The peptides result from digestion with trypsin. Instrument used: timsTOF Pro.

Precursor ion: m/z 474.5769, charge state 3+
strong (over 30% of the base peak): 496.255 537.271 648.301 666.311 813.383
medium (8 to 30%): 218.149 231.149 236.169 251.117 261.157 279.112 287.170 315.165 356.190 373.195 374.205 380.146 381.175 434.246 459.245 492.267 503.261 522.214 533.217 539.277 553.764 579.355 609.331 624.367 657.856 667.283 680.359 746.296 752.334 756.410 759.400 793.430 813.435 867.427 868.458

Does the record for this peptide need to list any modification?
No.

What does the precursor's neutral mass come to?
Neutral mass = 3 × (m/z − 1.00728) = 1420.709 Da.

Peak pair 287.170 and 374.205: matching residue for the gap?
Observed difference: 87.035. Matching residue: serine (S). Residue mass: 87.032.

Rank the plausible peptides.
{"KGTSYEFLFMAK": 0.99}

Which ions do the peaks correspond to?
- y2+, 218.149
- y4+, 496.255
- y5+, 609.331
- y6+, 756.410
- b3+, 287.170
- b4+, 374.205
- b5+, 537.271
- b6+, 666.311
- b7+, 813.383
- y7-H2O+, 867.427
- b4-H2O+, 356.190
- b6-H2O+, 648.301
- int(FL), 261.157
- int(SYE), 380.146

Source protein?
Fumarate hydratase class I (BKM63_05585, A0A1J7BUG3), residues 172 to 183; the same sequence is also encoded elsewhere (other genes: 1).

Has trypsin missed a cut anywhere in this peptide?
1, located after K1.